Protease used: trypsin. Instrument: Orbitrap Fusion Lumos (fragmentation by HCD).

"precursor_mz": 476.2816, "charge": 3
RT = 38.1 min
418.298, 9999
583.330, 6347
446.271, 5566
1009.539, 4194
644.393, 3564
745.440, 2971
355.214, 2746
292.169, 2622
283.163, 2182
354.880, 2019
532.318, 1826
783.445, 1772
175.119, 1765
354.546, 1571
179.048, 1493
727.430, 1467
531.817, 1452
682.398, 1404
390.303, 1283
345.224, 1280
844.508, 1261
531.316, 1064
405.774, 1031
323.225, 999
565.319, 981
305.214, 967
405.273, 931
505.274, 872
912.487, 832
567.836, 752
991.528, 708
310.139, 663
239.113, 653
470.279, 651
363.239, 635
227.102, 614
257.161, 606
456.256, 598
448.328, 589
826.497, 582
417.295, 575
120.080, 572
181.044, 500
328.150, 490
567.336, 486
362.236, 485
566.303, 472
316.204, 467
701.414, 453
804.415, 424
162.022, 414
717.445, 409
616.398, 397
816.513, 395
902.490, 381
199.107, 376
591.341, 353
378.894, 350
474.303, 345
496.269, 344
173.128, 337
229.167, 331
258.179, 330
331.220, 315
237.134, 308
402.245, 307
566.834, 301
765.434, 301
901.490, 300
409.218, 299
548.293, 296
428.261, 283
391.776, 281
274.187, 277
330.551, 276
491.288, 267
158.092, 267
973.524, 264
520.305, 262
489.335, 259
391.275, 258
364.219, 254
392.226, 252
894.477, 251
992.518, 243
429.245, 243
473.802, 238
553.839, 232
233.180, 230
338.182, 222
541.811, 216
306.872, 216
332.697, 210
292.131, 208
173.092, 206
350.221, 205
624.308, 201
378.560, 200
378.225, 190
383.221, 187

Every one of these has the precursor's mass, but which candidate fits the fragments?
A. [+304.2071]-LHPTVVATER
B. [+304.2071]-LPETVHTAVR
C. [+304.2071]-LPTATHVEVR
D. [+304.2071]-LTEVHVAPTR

Candidate B: [+304.2071]-LPETVHTAVR. b and y ions with a match: 4 for A, 18 for B, 7 for C and 4 for D.

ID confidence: confident, 99%
Peak identities: y1-NH3 (158.092), internal-TA (173.092), y1 (175.119), internal-PE-CO (199.107), internal-PE (227.102), internal-VH (237.134), internal-HT (239.113), y2-NH3 (257.161), y2 (274.187), y5-H2O++ (283.163), y5++ (292.169), tag ion (305.214), internal-PET-H2O (310.139), internal-PET (328.150), y6-H2O++ (332.697), internal-TVH (338.182), y3 (345.224), y7-H2O++ (383.221), a1 (390.303), y7++ (392.226), internal-VHTA (409.218), b1 (418.298), y4-H2O (428.261), y4-NH3 (429.245), y4 (446.271), p-H2O+++ (470.279), b6++ (491.288), y9-H2O++ (496.269), y9++ (505.274), b7++ (541.811), y5-H2O (565.319), y5-NH3 (566.303), y5 (583.330), a3 (616.398), b3 (644.393), y6 (682.398), a4 (717.445), b4-H2O (727.430), b4 (745.440), y7-H2O (765.434), y7 (783.445), a5 (816.513), b5-H2O (826.497), b5 (844.508), y8-H2O (894.477), y8 (912.487), y9-H2O (991.528), y9-NH3 (992.518), y9 (1009.539)